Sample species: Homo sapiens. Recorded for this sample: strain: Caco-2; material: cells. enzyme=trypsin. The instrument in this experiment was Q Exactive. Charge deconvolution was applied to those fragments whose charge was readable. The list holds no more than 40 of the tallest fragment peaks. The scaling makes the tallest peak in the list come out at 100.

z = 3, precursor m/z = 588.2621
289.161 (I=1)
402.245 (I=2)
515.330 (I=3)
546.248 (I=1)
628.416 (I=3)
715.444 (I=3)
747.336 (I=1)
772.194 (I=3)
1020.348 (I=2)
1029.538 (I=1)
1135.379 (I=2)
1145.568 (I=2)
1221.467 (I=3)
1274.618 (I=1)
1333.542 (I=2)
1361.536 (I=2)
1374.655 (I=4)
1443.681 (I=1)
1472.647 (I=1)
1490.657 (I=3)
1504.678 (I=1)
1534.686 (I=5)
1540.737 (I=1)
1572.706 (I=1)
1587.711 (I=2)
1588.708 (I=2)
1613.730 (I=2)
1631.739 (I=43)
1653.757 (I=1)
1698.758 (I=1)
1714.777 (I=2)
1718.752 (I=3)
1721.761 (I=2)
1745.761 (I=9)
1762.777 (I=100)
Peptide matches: {"MPC(cam)TEDYLSLILNR and a potassium ion in place of a proton (+37.956 Da), position not fixed by the fragments": 0.90}
From protein: Albumin (ALB, P02769)
Position in protein: 469-482
Organism: Bos taurus
Peak annotations:
- 289.161: y(2)
- 402.245: y(3)
- 515.330: y(4)
- 628.416: y(5)
- 715.444: y(6)
- 772.194: b(6)
- 1135.379: b(9)
- 1361.536: b(11)
- 1374.655: y(11)
- 1534.686: y(12)
- 1613.730: y(13)-H2O
- 1631.739: y(13)
- 1762.777: prec